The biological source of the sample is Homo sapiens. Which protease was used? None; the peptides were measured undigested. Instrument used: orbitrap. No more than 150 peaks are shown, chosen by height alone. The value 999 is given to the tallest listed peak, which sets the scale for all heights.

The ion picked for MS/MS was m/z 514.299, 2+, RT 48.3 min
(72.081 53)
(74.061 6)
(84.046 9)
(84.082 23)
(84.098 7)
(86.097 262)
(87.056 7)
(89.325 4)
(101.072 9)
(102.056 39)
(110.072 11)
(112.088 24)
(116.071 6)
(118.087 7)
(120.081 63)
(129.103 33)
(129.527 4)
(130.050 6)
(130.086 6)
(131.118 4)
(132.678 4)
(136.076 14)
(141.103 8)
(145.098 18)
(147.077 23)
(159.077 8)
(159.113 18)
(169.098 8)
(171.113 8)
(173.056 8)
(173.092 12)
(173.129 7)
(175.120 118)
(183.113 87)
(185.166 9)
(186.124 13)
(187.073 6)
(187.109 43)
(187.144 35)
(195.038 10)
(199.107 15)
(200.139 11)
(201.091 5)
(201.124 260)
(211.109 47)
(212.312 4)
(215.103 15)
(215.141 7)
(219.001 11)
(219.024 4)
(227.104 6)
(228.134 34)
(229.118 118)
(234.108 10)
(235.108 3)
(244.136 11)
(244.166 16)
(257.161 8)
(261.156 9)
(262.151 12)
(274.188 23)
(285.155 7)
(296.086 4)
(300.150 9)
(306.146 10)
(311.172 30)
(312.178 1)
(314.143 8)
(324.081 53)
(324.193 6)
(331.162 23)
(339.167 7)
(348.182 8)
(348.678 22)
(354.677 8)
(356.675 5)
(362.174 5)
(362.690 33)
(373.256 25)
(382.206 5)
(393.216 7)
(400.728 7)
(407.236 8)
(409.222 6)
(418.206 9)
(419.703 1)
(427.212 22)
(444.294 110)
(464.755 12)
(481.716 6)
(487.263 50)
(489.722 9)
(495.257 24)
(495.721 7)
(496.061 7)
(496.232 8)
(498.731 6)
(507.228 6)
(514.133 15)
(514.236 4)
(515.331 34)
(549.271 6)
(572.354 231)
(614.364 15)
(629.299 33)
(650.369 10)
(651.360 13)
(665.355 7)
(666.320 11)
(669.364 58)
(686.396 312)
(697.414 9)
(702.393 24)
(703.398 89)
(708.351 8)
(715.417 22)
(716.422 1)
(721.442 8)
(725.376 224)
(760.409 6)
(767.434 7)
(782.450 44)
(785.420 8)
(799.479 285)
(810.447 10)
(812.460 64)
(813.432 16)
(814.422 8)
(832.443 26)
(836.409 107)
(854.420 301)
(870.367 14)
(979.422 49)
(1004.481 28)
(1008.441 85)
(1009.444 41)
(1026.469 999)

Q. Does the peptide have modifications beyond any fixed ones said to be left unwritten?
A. No modification to report.

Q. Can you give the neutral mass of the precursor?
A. 1026.583 Da, found by subtracting 1.00728 from the m/z and multiplying the difference by 2.

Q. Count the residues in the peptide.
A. It has 10 residues.

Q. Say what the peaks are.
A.
y1+: 175.120
y2+: 274.188
y3+: 373.256
y4+: 444.294
y6+: 572.354
y7+: 686.396
y8+: 799.479
b2+: 229.118
y2-NH3+: 257.161
y7-NH3+: 669.364
y8-NH3+: 782.450
b2-H2O+: 211.109
b3-H2O+: 324.193
b5-H2O+: 495.257
a1+: 102.056
a2+: 201.124
internal-AV: 171.113
internal-LN-CO: 200.139
internal-LN: 228.134
internal-LNG: 285.155
Imm-V: 72.081
Imm-E-H2O: 84.046
Imm-L/I: 86.097
Imm-N: 87.056
Imm-R-NH3: 112.088

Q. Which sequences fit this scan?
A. {"EVLNGAAVVR": 0.99}